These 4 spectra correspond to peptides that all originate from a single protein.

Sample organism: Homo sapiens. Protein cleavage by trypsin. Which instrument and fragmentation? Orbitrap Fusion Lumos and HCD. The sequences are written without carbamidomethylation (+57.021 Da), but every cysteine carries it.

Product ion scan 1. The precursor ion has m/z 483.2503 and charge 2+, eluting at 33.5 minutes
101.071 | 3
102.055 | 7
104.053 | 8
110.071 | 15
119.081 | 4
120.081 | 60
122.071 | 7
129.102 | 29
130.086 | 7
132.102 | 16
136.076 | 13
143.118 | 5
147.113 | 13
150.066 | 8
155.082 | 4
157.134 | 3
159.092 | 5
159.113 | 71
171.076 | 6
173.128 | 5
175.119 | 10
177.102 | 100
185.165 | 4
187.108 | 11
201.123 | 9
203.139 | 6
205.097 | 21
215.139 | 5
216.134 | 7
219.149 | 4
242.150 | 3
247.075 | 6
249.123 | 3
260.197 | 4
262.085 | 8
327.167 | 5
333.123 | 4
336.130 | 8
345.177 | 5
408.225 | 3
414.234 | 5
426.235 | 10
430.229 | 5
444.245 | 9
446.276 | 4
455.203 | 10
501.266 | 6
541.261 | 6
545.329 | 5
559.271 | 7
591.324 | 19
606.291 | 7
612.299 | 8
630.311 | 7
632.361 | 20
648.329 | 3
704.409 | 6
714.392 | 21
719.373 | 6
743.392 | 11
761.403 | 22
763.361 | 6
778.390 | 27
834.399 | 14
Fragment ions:
102.055  imm(E)
120.081  imm(F)
132.102  y1
177.102  a2
203.139  y2
205.097  b2
327.167  internal ESK-H2O
345.177  internal ESK
414.234  internal KVDA
430.229  internal SKVD
444.245  internal ESKV
545.329  y5
632.361  y6
648.329  b6
743.392  y7-H2O
761.403  y7
763.361  b7
834.399  b8
Putative peptide: GFESKVDAI
Probability: 0.99
Alternative assignments: none

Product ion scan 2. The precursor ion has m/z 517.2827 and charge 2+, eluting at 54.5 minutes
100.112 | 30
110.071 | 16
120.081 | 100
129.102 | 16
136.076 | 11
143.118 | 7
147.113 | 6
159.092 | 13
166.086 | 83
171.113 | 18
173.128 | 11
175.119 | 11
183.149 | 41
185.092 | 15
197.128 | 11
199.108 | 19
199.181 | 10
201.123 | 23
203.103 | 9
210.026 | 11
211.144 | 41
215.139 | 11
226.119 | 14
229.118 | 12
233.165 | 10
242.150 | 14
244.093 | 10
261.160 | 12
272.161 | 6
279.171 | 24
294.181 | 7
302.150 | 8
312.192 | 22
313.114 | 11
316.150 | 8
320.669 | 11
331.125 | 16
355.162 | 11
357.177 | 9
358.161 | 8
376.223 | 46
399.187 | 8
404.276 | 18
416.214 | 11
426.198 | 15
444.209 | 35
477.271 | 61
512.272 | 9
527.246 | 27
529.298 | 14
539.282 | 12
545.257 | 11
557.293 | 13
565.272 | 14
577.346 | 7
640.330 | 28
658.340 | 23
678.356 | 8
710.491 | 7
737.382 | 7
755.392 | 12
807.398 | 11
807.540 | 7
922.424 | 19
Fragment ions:
120.081  imm(F)
143.118  internal GI-CO
166.086  y1
171.113  internal GI
173.128  a2
183.149  internal PL-CO
197.128  internal IT-H2O
199.108  internal TP
201.123  b2
211.144  internal PL
215.139  internal IT
242.150  internal AGI
244.093  internal DAG
261.160  y2-H2O
272.161  internal GIT
279.171  y2
294.181  internal ITP-H2O
312.192  internal ITP
316.150  b3
331.125  internal SDAG
357.177  internal DAGI
376.223  y3
416.214  a5
426.198  b5-H2O
444.209  b5
477.271  y4
529.298  a6
539.282  b6-H2O
557.293  b6
640.330  b7-H2O
658.340  b7
737.382  b8-H2O
755.392  b8
Putative peptide: LSDAGITPLF
Probability: 0.99
Alternative assignments: none

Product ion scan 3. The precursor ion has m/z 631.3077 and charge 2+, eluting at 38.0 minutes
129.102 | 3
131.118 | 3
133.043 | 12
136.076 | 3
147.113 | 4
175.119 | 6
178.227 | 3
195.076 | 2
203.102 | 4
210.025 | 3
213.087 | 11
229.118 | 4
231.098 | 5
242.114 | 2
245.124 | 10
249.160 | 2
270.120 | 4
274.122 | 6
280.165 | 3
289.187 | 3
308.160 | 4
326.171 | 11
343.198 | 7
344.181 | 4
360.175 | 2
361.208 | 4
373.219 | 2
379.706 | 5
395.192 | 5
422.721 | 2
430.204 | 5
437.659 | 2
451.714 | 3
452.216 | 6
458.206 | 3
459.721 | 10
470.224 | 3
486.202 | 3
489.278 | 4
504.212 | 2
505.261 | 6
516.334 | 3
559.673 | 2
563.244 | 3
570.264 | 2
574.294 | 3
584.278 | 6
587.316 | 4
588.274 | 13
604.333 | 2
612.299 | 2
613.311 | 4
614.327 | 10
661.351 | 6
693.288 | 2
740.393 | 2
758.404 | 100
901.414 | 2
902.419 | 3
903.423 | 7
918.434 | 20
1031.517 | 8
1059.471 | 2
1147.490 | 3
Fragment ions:
129.102  y1-H2O
133.043  imm(C(cam))
147.113  y1
203.102  a2
213.087  b2-H2O
231.098  b2
274.122  internal LC
289.187  y3
326.171  b3-H2O
344.181  b3
379.706  y8^2+
459.721  y9^2+
470.224  internal PGVTD
486.202  b4-H2O
504.212  b4
505.261  y5
604.333  y6
661.351  y7
740.393  y8-H2O
758.404  y8
901.414  y9-NH3
918.434  y9
1031.517  y10
Putative peptide: ETLCPGVTDAAK
Probability: 0.99
Alternative assignments: none

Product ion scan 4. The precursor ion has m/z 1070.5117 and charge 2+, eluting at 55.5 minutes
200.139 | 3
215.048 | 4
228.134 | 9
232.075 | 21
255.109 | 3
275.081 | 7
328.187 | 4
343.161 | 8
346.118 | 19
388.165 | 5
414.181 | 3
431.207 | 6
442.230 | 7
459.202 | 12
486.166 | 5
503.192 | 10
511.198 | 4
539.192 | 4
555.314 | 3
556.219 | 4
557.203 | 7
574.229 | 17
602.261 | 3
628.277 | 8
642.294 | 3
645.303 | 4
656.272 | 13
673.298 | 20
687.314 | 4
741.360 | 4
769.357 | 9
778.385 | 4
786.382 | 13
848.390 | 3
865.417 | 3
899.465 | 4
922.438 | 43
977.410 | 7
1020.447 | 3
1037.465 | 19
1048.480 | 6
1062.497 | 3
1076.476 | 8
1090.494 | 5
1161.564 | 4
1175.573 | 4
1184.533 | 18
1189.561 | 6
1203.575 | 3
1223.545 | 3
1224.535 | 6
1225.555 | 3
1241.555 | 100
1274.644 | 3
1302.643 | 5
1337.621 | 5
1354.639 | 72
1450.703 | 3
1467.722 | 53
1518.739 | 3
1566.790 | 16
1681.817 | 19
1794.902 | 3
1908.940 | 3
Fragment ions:
200.139  internal NL-CO
228.134  internal NL
232.075  b2
275.081  internal CN
328.187  internal LDV
343.161  internal NLD
346.118  b3
388.165  internal CNL
431.207  a4
442.230  internal NLDV
459.202  b4
503.192  internal CNLD
556.219  b5-H2O
557.203  b5-NH3
574.229  b5
645.303  a6
656.272  b6-NH3
673.298  b6
769.357  b7-NH3
778.385  y6
786.382  b7
848.390  y7-NH3
865.417  y7
899.465  b8
922.438  y8
1020.447  y9-NH3
1037.465  y9
1184.533  y10
1223.545  y11-H2O
1224.535  y11-NH3
1241.555  y11
1337.621  y12-NH3
1354.639  y12
1450.703  y13-NH3
1467.722  y13
1518.739  b14
1566.790  y14
1681.817  y15
1794.902  y16
1908.940  y17
Putative peptide: ACNLDVILGFDGSRDQNVF
Probability: 0.99
Alternative assignments: none

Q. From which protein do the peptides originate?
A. Collagen alpha-3(VI) chain (COL6A3, P12111).